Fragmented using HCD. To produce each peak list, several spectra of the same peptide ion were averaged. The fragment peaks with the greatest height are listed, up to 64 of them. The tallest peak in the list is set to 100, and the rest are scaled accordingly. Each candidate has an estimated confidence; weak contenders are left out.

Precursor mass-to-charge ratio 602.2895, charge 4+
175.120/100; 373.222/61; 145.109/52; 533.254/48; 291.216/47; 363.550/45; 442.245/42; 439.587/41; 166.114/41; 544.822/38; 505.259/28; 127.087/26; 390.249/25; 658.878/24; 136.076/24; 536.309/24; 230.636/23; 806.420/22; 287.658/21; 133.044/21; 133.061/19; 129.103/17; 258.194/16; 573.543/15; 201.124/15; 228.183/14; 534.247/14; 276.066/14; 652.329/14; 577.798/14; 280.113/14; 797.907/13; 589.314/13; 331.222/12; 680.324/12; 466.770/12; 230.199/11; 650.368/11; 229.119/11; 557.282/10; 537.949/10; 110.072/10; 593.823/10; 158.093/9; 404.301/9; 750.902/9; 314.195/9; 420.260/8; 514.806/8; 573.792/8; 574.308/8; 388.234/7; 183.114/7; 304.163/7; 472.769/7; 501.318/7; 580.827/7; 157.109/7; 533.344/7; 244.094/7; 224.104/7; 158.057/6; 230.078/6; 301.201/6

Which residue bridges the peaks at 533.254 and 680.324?
The residue matching the gap of 147.070 is phenylalanine (F), residue mass 147.068.

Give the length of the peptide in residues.
16 residues long.

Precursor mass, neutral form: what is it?
(m/z − 1.00728) × 4 = 2405.129 Da.

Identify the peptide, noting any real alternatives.
(+144.10)-IDC(+57.02)FQS(+79.97)DIDK(+144.10)LENERR (confidence 0.99)

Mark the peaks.
* 175.120 = y1
* 331.222 = y2
* 166.114 = y2^2
* 230.636 = y3^2
* 574.308 = y4
* 287.658 = y4^2
* 544.822 = y7^2
* 363.550 = y7^3
* 658.878 = y9^2
* 439.587 = y9^3
* 258.194 = b1
* 373.222 = b2
* 533.254 = b3
* 680.324 = b4
* 157.109 = y1-18
* 158.093 = y1-17
* 314.195 = y2-17
* 557.282 = y4-17
* 536.309 = y7-17^2
* 593.823 = y8-17^2
* 650.368 = y9-17^2
* 750.902 = y11-98^2
* 230.199 = a1
* 505.259 = a3
* 652.329 = a4
* 577.798 = prec-98^4
* 201.124 = internal DI-28
* 229.119 = internal DI
* 244.094 = internal EN
* 276.066 = internal DC(+57.02)
* 388.234 = internal DK(+144.10)
* 501.318 = internal IDK(+144.10)
* 133.044 = immonium C(cam)
* 145.109 = cleaved tag

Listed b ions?
b1, b2, b3 and b4.